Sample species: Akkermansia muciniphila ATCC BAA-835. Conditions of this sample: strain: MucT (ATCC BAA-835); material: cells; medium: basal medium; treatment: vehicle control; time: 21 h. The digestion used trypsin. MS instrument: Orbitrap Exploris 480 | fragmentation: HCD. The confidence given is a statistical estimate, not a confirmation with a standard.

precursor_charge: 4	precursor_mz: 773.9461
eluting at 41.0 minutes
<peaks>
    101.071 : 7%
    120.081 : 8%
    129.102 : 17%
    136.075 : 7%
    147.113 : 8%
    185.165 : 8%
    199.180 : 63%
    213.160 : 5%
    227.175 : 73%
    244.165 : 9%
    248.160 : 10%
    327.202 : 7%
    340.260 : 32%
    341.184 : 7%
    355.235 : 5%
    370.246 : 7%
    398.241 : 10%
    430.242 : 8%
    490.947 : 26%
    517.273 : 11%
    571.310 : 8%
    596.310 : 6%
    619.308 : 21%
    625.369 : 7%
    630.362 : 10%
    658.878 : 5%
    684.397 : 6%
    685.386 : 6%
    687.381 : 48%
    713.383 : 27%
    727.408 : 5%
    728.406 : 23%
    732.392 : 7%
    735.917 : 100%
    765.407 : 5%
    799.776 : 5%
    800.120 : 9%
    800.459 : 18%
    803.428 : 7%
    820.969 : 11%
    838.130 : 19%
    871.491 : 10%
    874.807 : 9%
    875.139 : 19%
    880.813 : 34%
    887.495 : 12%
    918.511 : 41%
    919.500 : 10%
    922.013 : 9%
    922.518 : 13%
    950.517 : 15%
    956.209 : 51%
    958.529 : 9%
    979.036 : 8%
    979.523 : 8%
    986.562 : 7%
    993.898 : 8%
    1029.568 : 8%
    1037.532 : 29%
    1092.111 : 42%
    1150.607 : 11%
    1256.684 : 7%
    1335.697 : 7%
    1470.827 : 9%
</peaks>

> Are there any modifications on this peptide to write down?
None.

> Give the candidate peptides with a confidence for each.
ILLLQDTLPDKTTGLPGGTGSAIARELLTK
Match confidence: 0.99

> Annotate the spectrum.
[(101.071, "immonium Q"), (129.102, "y1-H2O"), (147.113, "y1"), (199.180, "a2"), (227.175, "b2"), (248.160, "y2"), (340.260, "b3"), (341.184, "int. PDK"), (355.235, "int. LLQ"), (490.947, "y15+++"), (630.362, "y12++"), (658.878, "y13++"), (687.381, "y14++"), (727.408, "y15-NH3++"), (728.406, "y22+++"), (735.917, "y15++"), (799.776, "y24+++"), (820.969, "y17++"), (838.130, "y25+++"), (871.491, "y18++"), (880.813, "y26+++"), (918.511, "y27+++"), (922.013, "y19++"), (922.518, "y19++ 13C"), (956.209, "y28+++"), (993.898, "y29+++"), (1092.111, "y22++"), (1256.684, "y25++"), (1470.827, "y15")]